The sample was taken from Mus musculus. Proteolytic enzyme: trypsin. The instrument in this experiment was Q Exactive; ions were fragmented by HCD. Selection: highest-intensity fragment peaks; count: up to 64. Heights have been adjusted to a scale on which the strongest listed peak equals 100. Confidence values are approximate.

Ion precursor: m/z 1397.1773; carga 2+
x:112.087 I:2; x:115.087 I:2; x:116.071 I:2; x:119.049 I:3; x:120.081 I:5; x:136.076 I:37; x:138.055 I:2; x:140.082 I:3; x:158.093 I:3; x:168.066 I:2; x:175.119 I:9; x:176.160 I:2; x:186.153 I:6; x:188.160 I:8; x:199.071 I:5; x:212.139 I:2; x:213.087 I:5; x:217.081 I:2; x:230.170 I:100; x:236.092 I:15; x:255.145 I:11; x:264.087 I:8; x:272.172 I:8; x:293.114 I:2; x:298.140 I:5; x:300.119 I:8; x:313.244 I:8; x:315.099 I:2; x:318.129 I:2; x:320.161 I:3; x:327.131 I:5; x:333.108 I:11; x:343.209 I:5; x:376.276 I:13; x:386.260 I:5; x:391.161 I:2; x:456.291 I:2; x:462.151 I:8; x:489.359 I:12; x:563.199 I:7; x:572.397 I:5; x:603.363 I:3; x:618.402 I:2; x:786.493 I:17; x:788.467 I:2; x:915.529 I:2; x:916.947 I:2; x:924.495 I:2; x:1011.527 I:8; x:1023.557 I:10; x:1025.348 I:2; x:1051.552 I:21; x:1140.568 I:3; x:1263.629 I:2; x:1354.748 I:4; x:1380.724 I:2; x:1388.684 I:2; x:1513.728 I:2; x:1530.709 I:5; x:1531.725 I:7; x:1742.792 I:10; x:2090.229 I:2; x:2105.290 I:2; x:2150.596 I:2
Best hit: [+229.1629]-YSETLK[+100.0160]PDNFEESGYTFIAPR
Confidence: 90%
Other possibilities: none
Formula: C124[13C]4H186N27[15N]O42
Calculated monoisotopic mass: 2792.3384 Da
Error: +0.6 ppm
Bonds covered: 10 of 20
Protein match: Voltage-dependent calcium channel subunit alpha-2/delta-1 (Cacna2d1, O08532)
Protein's organism: Mus musculus
Neutral mass: 2792.340 Da
Fragment matches:
112.087: imm R-NH3
120.081: imm F
136.076: imm Y
158.093: y_1-NH3
175.119: y_1
230.170: whole tag
255.145: y_2-NH3
272.172: y_2
300.119: SET-H2O internal
318.129: SET internal
327.131: PDN internal
343.209: y_3
391.161: NFE internal
456.291: y_4
603.363: y_5
924.495: y_8
1011.527: y_9
1023.557: a_6
1051.552: b_6
1140.568: y_10
1263.629: b_8
1742.792: y_15